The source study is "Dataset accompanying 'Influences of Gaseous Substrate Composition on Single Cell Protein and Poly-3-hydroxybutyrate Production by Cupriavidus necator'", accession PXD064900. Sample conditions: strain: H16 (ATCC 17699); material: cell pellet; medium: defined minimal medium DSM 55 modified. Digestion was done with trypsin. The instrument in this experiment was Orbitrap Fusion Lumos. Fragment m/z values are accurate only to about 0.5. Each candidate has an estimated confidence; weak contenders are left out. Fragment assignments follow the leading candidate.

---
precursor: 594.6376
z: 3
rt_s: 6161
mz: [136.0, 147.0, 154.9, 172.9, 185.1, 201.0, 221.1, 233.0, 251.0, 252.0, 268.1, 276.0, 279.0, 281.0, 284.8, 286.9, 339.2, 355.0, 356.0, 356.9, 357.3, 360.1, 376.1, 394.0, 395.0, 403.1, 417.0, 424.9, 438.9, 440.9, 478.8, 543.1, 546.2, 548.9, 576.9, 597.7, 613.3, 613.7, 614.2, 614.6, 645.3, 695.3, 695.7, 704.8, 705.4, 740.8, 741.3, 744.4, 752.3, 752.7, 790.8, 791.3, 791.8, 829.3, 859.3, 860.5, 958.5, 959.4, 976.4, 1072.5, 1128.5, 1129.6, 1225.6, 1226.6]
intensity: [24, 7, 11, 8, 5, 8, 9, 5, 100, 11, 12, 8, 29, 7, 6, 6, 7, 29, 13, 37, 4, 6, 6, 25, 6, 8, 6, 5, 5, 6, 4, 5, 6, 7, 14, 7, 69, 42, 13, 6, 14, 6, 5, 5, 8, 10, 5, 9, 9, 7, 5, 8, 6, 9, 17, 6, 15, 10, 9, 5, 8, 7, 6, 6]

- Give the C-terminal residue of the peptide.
  K, lysine.

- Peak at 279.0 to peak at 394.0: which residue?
  The separation is 115.0, consistent with aspartate (D) at residue mass 115.0.

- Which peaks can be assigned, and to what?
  {"y1 +K": 147.0, "y2 +E": 276.0, "y5 +KQI": 645.3, "y6 +V": 744.4, "y7 +D": 859.3, "y8 +V": 958.5, "y10 +GL": 1128.5, "y11 +P": 1225.6, "y11(2+)": 613.3, "y13(2+) +DY": 752.3, "b2 +DY": 279.0, "b3 +D": 394.0, "a2": 251.0, "imm Y": 136.0, "b3 13C": 395.0, "y7 13C": 860.5, "y8 13C": 959.4, "y10 13C": 1129.6, "y11 13C": 1226.6}

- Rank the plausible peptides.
  DYDYPGLVDVKQIEK (confident, 99%)

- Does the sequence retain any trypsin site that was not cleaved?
  Yes; the enzyme missed 1, after K11.